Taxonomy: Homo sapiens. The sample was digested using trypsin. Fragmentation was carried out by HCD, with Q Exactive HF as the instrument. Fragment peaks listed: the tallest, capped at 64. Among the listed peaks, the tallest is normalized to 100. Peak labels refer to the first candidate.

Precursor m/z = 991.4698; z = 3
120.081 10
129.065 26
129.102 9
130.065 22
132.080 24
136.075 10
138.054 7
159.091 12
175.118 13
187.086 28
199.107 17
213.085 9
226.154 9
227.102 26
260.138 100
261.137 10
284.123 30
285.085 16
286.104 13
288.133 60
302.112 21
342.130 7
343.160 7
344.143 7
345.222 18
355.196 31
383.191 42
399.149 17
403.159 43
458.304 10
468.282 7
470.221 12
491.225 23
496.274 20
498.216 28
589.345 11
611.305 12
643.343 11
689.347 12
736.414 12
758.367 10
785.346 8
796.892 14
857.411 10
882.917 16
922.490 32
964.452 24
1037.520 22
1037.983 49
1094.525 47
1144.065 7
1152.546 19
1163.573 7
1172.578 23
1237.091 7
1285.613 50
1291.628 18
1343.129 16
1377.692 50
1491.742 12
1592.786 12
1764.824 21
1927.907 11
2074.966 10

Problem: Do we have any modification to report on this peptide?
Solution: No modification to report.

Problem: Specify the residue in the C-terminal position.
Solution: R = arginine.

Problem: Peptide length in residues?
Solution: Its length is 25 residues.

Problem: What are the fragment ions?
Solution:
175.118 → y1
345.222 → y3
458.304 → y4
589.345 → y5
736.414 → y6
922.490 → y7
1037.520 → y8
1152.546 → y9
1377.692 → y11
689.347 → y11^2
1491.742 → y12
1592.786 → y13
796.892 → y13^2
1764.824 → y15
882.917 → y15^2
1927.907 → y16
964.452 → y16^2
2074.966 → y17
1037.983 → y17^2
1094.525 → y18^2
1144.065 → y19^2
1172.578 → y20^2
1237.091 → y21^2
1285.613 → y22^2
857.411 → y22^3
288.133 → b2
403.159 → b3
785.346 → b7
1163.573 → y20-H2O^2
260.138 → a2
199.107 → internal PE-CO
213.085 → internal DP
226.154 → internal PK
227.102 → internal PE
284.123 → internal PEG
302.112 → internal WD
342.130 → internal DPE
383.191 → internal PEGV
399.149 → internal DPEG
496.274 → internal PEGVI
643.343 → internal PEGVIF
120.081 → F immonium
136.075 → Y immonium
159.091 → W immonium

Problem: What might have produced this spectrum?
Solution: TWDPEGVIFYGDTNPKDDWFMLGLR
Probability correct: 99%